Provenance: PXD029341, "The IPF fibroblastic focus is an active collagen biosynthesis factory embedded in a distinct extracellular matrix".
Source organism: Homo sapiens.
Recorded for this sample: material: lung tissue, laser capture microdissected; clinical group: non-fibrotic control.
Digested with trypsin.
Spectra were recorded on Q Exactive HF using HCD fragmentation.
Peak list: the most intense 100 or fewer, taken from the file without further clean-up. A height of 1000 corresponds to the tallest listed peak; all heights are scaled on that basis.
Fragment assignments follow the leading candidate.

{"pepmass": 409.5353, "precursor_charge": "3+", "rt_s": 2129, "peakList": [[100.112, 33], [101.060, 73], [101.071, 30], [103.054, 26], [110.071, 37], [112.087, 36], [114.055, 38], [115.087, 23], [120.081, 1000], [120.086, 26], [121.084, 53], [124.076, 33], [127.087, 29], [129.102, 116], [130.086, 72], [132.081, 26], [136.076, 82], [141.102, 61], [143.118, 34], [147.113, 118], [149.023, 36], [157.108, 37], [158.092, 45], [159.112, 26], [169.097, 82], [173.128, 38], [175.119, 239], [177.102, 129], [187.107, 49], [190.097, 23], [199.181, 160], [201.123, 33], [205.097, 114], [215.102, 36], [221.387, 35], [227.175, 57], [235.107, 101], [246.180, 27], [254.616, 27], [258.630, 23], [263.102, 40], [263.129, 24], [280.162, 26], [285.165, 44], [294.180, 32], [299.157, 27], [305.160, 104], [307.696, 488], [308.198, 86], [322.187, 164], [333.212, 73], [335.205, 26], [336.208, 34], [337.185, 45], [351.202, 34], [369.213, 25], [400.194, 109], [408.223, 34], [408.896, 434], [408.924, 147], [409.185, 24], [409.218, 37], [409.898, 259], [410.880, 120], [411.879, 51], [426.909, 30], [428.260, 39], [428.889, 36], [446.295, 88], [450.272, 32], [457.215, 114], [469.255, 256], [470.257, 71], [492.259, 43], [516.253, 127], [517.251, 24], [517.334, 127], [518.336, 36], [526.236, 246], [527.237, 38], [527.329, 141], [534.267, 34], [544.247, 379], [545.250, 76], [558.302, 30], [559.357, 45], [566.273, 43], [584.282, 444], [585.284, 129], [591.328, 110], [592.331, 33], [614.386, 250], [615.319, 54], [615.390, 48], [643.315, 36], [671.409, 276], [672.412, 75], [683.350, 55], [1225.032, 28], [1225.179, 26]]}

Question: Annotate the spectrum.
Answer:
| m/z | ion |
|---|---|
| 101.071 | imm Q |
| 112.087 | imm R-NH3 |
| 120.081 | imm F |
| 121.084 | imm F+i |
| 157.108 | y1-H2O |
| 158.092 | y1-NH3 |
| 159.112 | int(SV-CO) |
| 169.097 | int(SV-H2O) |
| 175.119 | y1 |
| 187.107 | int(SV) |
| 215.102 | int(VD) |
| 235.107 | int(DF-CO) |
| 263.102 | int(DF) |
| 285.165 | b2 |
| 305.160 | y2-NH3 |
| 322.187 | y2 |
| 400.194 | b3 |
| 457.215 | b4 |
| 469.255 | y3 |
| 470.257 | y3+i |
| 516.253 | a5 |
| 517.251 | a5+i |
| 526.236 | b5-H2O |
| 527.237 | b5-H2O+i |
| 544.247 | b5 |
| 545.250 | b5+i |
| 566.273 | y4-H2O |
| 584.282 | y4 |
| 585.284 | y4+i |
| 615.319 | a6 |
| 643.315 | b6 |
| 683.350 | y5 |

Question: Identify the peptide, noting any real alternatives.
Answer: RQDGSVDFFR, 99%

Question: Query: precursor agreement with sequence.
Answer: Against the calculated m/z of 409.5353, the error is +0.1 ppm.

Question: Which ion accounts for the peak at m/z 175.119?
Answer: The peak at m/z 175.119 is the ion y1, which here means the last residue (R), charge 1+.